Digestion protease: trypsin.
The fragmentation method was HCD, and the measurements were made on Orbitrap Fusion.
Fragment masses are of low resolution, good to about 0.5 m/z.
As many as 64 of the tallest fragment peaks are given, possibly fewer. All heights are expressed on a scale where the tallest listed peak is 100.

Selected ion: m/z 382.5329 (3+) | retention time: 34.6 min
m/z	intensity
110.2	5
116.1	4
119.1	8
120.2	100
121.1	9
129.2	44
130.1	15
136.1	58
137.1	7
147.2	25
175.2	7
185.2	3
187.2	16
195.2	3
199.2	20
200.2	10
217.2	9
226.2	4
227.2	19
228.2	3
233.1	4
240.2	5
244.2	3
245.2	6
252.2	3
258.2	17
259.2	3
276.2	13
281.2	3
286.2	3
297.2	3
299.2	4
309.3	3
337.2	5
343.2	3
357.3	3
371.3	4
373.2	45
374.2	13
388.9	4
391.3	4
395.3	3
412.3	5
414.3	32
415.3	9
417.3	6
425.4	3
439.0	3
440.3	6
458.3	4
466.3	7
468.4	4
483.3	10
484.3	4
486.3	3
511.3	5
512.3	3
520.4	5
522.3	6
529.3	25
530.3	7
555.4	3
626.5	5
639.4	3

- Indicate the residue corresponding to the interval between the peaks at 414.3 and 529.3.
  The observed gap, 115.0, agrees with the residue mass of aspartate (D), 115.0.

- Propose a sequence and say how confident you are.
  #1 AKVDDPFPEK - 99%

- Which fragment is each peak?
  y1 at 147.2, y2 at 276.2, y3 at 373.2, y3²⁺ at 187.2, y4 at 520.4, b3 at 299.2, b4 at 414.3, b5 at 529.3, b6 at 626.5, y1-H2O at 129.2, y2-H2O at 258.2, b3-H2O at 281.2, immonium F at 120.2, y3 isotope at 374.2, b4 isotope at 415.3, b5 isotope at 530.3

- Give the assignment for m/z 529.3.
  What appears at m/z 529.3 is b5, namely the first 5 residues (AKVDD), charge 1+.